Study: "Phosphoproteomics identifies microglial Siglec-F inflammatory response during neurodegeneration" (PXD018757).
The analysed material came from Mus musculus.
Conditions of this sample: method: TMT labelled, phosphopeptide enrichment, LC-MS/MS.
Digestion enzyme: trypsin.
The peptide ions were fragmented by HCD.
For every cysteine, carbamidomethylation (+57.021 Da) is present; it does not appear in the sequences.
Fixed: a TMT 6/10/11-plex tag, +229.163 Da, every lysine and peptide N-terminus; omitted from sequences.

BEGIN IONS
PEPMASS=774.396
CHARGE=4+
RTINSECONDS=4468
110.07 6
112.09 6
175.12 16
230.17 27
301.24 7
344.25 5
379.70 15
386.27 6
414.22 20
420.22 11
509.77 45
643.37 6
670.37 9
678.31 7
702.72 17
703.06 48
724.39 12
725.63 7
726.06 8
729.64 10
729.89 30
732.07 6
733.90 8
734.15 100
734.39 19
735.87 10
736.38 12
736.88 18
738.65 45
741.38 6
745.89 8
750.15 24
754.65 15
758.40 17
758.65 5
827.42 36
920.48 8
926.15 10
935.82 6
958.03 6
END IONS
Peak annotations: 175.12 y1, 420.22 y4, 678.31 y6, 509.77 y9++, 736.38 y14++, 386.27 b1, 643.37 b3, 758.40 b4, 379.70 b4++, 741.38 b4-NH3, 827.42 b5-H3PO4, 414.22 b5-H3PO4++, 112.09 Imm-R-NH3, 230.17 intact tag, 736.88 y14++ 13C
Peptide: REQDS(ph)PPM(ox)KPGALDAIREETGSR - highly likely, 90%
Modifications: phosphorylation on S5 and oxidation on M8
Matched intensity: 37%
Backbone bonds with an ion: 8 of 22
Source protein: Reticulon-1 (Rtn1, Q8K0T0)
Residues: 483-505
Organism: Mus musculus
Stretches of unproven order: E2-Q3, S5-K9, P10-D14, A15-R17, T20-S22